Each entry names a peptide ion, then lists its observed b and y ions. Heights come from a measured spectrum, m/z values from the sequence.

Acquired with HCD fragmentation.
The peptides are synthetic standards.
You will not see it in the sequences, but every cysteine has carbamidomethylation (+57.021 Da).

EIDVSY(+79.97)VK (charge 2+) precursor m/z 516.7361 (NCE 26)
```
mz 576.243 abund 100 y(4)
mz 790.338 abund 64 y(6)
mz 675.311 abund 24 y(5)
mz 489.211 abund 13 y(3)
mz 243.134 abund 8 b(2)
mz 246.181 abund 7 y(2)
mz 147.113 abund 5 y(1)
mz 358.161 abund 4 b(3)
mz 395.673 abund 3 y(6)++
mz 338.159 abund 2 y(5)++
mz 452.215 abund 2 y(7)++
mz 903.422 abund 1 y(7)
```

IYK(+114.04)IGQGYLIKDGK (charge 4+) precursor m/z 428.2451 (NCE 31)
```
mz 447.256 abund 100 y(4)
mz 560.340 abund 90 y(5)
mz 204.134 abund 87 y(2)
mz 673.424 abund 75 y(6)
mz 539.798 abund 65 y(10)++
mz 893.509 abund 51 y(8)
mz 319.161 abund 50 y(3)
mz 596.340 abund 49 y(11)++
mz 519.293 abund 44 b(3)
mz 147.113 abund 28 y(1)
mz 277.155 abund 23 b(2)
mz 337.216 abund 15 y(6)++
mz 260.150 abund 13 b(3)++
mz 836.488 abund 13 y(7)
mz 1078.589 abund 12 y(10)
mz 532.963 abund 11 y(13)+++
mz 511.287 abund 9 y(9)++
mz 689.398 abund 9 b(5)
mz 418.747 abund 8 y(7)++
mz 280.674 abund 6 y(5)++
mz 478.609 abund 6 y(12)+++
mz 632.358 abund 5 b(10)++
mz 1191.673 abund 5 y(11)
mz 1037.542 abund 3 b(8)
```

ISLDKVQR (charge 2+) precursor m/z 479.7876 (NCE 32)
```
mz 423.246 abund 100 y(7)++
mz 645.368 abund 52 y(5)
mz 845.484 abund 46 y(7)
mz 758.452 abund 35 y(6)
mz 530.341 abund 32 y(4)
mz 379.730 abund 27 y(6)++
mz 201.123 abund 23 b(2)
mz 402.246 abund 20 y(3)
mz 175.119 abund 10 y(1)
mz 323.188 abund 10 y(5)++
mz 303.178 abund 8 y(2)
mz 265.674 abund 6 y(4)++
mz 429.234 abund 3 b(4)
mz 656.398 abund 2 b(6)
mz 784.456 abund 1 b(7)
```

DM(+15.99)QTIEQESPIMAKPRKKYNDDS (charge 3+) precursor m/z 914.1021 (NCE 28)
```
mz 1068.523 abund 100 y(18)++
mz 1125.065 abund 57 y(19)++
mz 1175.589 abund 52 y(20)++
mz 263.070 abund 48 b(2)
mz 875.451 abund 43 y(15)++
mz 492.176 abund 38 b(4)
mz 939.973 abund 38 y(16)++
mz 1004.002 abund 38 y(17)++
mz 391.128 abund 24 b(3)
mz 831.935 abund 14 y(14)++
mz 1122.554 abund 14 y(9)
mz 1239.618 abund 14 y(21)++
mz 605.260 abund 10 b(5)
mz 726.867 abund 10 y(12)++
mz 741.305 abund 5 y(6)
```

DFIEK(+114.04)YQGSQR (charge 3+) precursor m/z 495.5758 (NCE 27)
```
mz 447.231 abund 100 y(4)
mz 611.812 abund 60 y(9)++
mz 738.353 abund 51 y(6)
mz 263.103 abund 48 b(2)
mz 575.290 abund 45 y(5)
mz 490.749 abund 42 y(7)++
mz 555.270 abund 26 y(8)++
mz 175.119 abund 12 y(1)
mz 390.210 abund 12 y(3)
mz 376.187 abund 10 b(3)
mz 747.367 abund 10 b(5)
mz 980.491 abund 7 y(7)
mz 303.178 abund 5 y(2)
mz 505.229 abund 5 b(4)
mz 685.347 abund 4 y(10)++
mz 1109.533 abund 4 y(8)
mz 369.680 abund 3 y(6)++
mz 455.719 abund 3 b(6)++
```

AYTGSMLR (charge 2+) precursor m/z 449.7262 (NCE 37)
```
mz 664.345 abund 100 y(6)
mz 563.297 abund 58 y(5)
mz 175.119 abund 52 y(1)
mz 506.276 abund 20 y(4)
mz 235.108 abund 15 b(2)
mz 419.243 abund 10 y(3)
mz 288.203 abund 9 y(2)
mz 827.408 abund 4 y(7)
```

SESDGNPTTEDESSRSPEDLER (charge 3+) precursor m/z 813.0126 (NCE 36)
```
mz 924.416 abund 100 y(16)++
mz 417.246 abund 39 y(3)
mz 217.082 abund 30 b(2)
mz 175.119 abund 27 y(1)
mz 652.807 abund 27 y(11)++
mz 1009.948 abund 22 y(18)++
mz 710.321 abund 16 y(12)++
mz 875.890 abund 16 y(15)++
mz 1110.978 abund 16 y(20)++
mz 825.366 abund 15 y(14)++
mz 588.286 abund 10 y(10)++
mz 845.400 abund 9 y(7)
mz 758.368 abund 8 y(6)
mz 774.842 abund 8 y(13)++
mz 532.273 abund 7 y(4)
mz 981.438 abund 5 y(17)++
mz 304.114 abund 4 b(3)
mz 1067.462 abund 4 y(19)++
mz 419.141 abund 3 b(4)
mz 1175.565 abund 3 y(10)
```

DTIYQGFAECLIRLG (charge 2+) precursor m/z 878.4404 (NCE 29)
```
mz 1135.593 abund 100 y(10)
mz 345.224 abund 60 y(3)
mz 330.166 abund 43 b(3)
mz 931.503 abund 43 y(8)
mz 1263.651 abund 41 y(11)
mz 860.466 abund 28 y(7)
mz 731.423 abund 23 y(6)
mz 1078.571 abund 22 y(9)
mz 217.082 abund 21 b(2)
mz 458.309 abund 19 y(4)
mz 493.229 abund 17 b(4)
mz 1426.715 abund 17 y(12)
mz 571.393 abund 10 y(5)
mz 713.861 abund 10 y(12)++
mz 632.329 abund 8 y(11)++
mz 678.309 abund 7 b(6)
mz 621.288 abund 6 b(5)
mz 825.378 abund 4 b(7)
mz 896.415 abund 3 b(8)
mz 189.123 abund 2 y(2)
mz 784.382 abund 2 b(13)++
mz 770.403 abund 1 y(13)++
mz 1025.457 abund 1 b(9)
```

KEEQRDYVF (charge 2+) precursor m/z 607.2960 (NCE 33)
```
mz 1085.490 abund 100 y(8)
mz 524.757 abund 77 b(8)++
mz 956.447 abund 74 y(7)
mz 475.222 abund 68 b(7)++
mz 393.691 abund 40 b(6)++
mz 949.437 abund 36 b(7)
mz 166.086 abund 35 y(1)
mz 827.405 abund 31 y(6)
mz 786.374 abund 24 b(6)
mz 1048.506 abund 19 b(8)
mz 265.155 abund 14 y(2)
mz 699.346 abund 9 y(5)
mz 258.145 abund 7 b(2)
mz 671.347 abund 5 b(5)
mz 387.187 abund 4 b(3)
mz 336.177 abund 2 b(5)++
mz 414.206 abund 2 y(6)++
mz 428.218 abund 2 y(3)
mz 543.245 abund 2 y(4)
```

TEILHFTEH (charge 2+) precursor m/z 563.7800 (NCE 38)
```
mz 156.077 abund 100 y(1)
mz 231.098 abund 56 b(2)
mz 533.235 abund 21 y(4)
mz 670.294 abund 20 y(5)
mz 386.167 abund 16 y(3)
mz 344.182 abund 13 b(3)
mz 335.651 abund 12 y(5)++
mz 783.378 abund 9 y(6)
mz 392.193 abund 7 y(6)++
mz 594.325 abund 6 b(5)
mz 896.462 abund 4 y(7)
mz 448.735 abund 3 y(7)++
mz 741.393 abund 2 b(6)
mz 971.483 abund 2 b(8)
```

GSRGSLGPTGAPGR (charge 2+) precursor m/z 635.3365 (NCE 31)
```
mz 941.480 abund 100 b(11)
mz 712.374 abund 73 y(8)
mz 969.511 abund 50 y(11)
mz 329.193 abund 42 y(3)
mz 301.162 abund 37 b(3)
mz 175.119 abund 35 y(1)
mz 655.352 abund 35 y(7)
mz 825.458 abund 21 y(9)
mz 1095.554 abund 19 b(13)
mz 457.252 abund 16 y(5)
mz 870.443 abund 15 b(10)
mz 558.299 abund 10 y(6)
mz 615.321 abund 10 b(7)
mz 606.826 abund 8 y(13)++
mz 435.725 abund 6 b(10)++
mz 563.310 abund 6 y(12)++
mz 813.421 abund 6 b(9)
mz 912.490 abund 6 y(10)
mz 145.061 abund 5 b(2)
mz 400.230 abund 5 y(4)
```